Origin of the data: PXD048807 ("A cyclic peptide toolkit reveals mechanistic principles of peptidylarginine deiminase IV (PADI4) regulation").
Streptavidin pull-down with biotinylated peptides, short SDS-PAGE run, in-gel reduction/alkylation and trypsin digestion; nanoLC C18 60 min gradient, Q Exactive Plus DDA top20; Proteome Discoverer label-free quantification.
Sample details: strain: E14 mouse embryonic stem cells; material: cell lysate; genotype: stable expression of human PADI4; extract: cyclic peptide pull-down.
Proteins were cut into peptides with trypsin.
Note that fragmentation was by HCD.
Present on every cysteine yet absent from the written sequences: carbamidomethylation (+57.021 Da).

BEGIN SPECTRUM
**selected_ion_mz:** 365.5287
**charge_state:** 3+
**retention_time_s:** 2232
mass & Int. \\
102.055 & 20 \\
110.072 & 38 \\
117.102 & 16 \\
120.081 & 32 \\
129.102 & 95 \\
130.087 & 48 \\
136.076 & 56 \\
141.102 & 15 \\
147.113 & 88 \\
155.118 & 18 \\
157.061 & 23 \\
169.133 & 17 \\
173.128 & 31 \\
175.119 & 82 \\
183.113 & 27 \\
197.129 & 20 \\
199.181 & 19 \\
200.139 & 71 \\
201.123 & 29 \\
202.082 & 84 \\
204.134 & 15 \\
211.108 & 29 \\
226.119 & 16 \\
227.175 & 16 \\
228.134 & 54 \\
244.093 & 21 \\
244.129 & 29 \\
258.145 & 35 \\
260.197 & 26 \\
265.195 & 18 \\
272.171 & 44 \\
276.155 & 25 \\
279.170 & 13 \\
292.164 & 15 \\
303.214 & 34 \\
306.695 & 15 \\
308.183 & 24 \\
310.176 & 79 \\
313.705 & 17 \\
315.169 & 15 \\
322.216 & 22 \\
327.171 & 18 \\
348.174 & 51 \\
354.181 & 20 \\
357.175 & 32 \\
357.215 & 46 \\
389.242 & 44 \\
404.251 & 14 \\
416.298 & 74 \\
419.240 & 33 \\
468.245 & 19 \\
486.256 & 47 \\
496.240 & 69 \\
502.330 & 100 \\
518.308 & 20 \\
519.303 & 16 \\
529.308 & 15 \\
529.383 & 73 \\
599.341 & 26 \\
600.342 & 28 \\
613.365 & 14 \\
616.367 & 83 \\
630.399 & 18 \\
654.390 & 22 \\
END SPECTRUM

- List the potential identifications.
  KDLEIGEYK
Match probability: 99%

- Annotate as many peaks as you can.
  y1-H2O	129.102
y1	147.113
y2	310.176
y4	496.240
immonium Y	136.076
y1-NH3	130.087
b4	486.256
b3	357.215
y3-H2O^2+	211.108
b2	244.129
b5	599.341
immonium E	102.055
b4-H2O	468.245
b2-H2O	226.119
y2-H2O	292.164

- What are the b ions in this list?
  b2, b3, b4 and b5.